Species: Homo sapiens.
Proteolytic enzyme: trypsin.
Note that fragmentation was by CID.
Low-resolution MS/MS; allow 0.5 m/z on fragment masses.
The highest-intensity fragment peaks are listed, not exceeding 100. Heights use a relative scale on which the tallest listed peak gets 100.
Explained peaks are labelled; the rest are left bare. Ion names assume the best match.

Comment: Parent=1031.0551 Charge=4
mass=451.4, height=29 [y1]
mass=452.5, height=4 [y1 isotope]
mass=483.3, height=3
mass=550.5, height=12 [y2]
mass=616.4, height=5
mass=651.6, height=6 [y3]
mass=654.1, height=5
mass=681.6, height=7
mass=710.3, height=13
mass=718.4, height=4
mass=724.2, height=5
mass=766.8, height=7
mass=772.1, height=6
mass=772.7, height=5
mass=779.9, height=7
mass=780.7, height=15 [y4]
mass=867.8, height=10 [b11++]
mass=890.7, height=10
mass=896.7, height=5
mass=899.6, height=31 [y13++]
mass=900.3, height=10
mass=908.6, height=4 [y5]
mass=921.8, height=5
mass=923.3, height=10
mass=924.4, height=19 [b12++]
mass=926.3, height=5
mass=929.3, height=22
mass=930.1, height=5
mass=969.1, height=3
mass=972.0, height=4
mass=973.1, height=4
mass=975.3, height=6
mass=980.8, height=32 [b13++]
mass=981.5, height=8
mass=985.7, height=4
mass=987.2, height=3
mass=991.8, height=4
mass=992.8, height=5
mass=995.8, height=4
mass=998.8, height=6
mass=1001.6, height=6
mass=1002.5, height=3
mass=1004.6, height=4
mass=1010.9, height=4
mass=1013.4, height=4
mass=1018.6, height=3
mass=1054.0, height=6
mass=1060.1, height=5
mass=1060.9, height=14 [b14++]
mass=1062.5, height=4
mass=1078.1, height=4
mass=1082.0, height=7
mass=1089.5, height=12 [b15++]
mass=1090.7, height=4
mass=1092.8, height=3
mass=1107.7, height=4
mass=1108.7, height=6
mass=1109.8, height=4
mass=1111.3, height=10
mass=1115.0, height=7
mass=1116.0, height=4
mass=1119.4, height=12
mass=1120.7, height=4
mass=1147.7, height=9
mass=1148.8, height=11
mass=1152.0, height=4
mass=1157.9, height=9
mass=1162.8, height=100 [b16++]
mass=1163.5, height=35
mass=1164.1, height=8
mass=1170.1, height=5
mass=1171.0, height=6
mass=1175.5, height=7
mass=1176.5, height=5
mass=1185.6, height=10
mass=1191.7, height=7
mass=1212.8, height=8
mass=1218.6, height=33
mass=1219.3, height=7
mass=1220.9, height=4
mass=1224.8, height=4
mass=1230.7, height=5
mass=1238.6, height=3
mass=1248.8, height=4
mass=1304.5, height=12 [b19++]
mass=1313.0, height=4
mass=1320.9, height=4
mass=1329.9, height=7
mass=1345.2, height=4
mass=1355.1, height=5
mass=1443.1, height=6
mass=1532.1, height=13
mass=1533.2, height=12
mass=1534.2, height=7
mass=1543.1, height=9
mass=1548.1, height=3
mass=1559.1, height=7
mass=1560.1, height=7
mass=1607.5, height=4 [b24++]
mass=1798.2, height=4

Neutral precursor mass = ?
The value is 4120.191 Da, the product of (m/z − 1.00728) and 4.

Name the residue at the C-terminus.
Lysine, written K.

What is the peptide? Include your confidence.
[TMTpro]-EK[TMTpro]VPGITIATDIIC[Carbamidomethyl]GFPGETDQDFQETVK[TMTpro]
Match confidence: very strong

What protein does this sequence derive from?
Threonylcarbamoyladenosine tRNA methylthiotransferase (CDKAL1, Q5VV42), residues 351 to 379.

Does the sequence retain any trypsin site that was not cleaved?
Number missed: 1, directly after K2.

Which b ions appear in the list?
b11, b12, b13, b14, b15, b16, b19 and b24.